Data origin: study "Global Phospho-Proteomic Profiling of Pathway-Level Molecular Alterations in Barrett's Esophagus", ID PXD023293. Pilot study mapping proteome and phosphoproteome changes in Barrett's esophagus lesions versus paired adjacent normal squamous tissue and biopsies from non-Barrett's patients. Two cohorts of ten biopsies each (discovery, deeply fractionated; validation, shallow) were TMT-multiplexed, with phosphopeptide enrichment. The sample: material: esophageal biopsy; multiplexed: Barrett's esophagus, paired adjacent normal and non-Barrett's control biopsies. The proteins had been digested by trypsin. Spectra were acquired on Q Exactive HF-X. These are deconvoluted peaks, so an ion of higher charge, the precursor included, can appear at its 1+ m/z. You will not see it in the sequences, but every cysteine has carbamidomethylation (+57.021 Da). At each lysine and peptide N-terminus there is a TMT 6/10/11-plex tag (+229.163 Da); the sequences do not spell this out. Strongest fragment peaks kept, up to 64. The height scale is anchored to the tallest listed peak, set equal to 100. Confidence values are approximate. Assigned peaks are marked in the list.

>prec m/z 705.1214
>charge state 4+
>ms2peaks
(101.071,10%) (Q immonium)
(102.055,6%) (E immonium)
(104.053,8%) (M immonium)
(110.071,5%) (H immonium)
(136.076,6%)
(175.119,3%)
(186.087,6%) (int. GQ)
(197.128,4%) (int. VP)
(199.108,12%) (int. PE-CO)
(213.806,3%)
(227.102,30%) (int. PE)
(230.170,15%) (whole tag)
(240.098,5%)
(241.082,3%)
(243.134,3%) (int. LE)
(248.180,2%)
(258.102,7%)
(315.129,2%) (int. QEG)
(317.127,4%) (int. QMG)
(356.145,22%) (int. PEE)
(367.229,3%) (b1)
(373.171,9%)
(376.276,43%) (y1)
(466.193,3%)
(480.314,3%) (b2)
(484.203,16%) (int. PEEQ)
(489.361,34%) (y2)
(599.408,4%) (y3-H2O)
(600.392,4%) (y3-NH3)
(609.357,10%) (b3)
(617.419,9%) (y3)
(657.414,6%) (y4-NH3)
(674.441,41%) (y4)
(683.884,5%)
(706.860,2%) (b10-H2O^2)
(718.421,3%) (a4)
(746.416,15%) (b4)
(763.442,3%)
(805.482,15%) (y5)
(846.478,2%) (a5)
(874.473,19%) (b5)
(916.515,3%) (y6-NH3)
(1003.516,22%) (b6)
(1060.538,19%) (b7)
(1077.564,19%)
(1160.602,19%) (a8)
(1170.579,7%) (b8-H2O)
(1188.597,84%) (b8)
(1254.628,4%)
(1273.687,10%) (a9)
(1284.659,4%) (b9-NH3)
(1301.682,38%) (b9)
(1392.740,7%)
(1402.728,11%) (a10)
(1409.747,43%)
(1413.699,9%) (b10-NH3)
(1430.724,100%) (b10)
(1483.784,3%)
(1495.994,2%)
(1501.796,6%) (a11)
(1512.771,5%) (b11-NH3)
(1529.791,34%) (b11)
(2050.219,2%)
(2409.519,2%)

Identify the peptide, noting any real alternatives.
HLEHQEGQLEVPEEQMGQLK (99%)

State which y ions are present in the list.
y1, y2, y3, y4 and y5.

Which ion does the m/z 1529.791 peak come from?
Peak at m/z 1529.791, assigned b11: the first 11 residues (HLEHQEGQLEV), charge 1+.